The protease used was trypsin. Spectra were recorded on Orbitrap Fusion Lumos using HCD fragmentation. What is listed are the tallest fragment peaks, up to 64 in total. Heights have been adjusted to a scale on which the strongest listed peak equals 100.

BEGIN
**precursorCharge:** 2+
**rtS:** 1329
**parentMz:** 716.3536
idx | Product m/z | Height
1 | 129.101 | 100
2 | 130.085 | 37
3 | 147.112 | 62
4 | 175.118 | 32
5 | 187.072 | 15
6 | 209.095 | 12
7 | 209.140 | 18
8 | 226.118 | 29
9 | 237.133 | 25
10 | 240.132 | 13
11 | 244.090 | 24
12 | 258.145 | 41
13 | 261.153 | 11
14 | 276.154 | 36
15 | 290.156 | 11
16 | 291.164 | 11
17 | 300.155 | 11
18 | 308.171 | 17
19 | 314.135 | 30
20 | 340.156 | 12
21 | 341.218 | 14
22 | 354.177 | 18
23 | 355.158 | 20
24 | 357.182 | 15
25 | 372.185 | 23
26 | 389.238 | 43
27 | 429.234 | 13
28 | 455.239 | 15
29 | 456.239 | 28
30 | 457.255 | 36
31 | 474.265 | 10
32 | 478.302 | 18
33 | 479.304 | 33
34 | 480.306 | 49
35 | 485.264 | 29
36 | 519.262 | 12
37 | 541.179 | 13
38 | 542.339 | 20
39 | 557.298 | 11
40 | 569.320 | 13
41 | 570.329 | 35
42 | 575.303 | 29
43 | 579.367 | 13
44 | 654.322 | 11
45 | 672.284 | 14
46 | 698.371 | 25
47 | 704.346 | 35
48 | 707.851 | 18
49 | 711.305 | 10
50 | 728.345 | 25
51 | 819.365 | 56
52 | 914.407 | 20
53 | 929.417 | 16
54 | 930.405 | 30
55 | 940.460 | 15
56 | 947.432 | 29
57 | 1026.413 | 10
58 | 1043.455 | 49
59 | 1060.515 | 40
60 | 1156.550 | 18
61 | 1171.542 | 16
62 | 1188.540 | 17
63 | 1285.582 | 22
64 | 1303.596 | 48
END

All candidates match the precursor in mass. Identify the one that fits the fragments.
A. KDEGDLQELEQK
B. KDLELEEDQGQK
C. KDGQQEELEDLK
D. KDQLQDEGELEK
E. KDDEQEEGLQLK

D

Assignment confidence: firm, 99%
Peak assignments: y1 147.112 | y2 276.154 | y3 389.238 | y5 575.303 | y6 704.346 | y7 819.365 | y8 947.432 | y9 1060.515 | y11 1303.596 | b3 372.185 | b4 485.264 | b6 728.345 | b8 914.407 | b9 1043.455 | b10 1156.550 | b11 1285.582 | y1-H2O 129.101 | y1-NH3 130.085 | y2-H2O 258.145 | y5-H2O 557.298 | y8-H2O 929.417 | y8-NH3 930.405 | y10-NH3 1171.542 | b2-H2O 226.118 | b3-H2O 354.177 | b3-NH3 355.158 | b9-NH3 1026.413 | p-NH3++ 707.851 | internal EG 187.072 | internal DQ 244.090 | internal GEL 300.155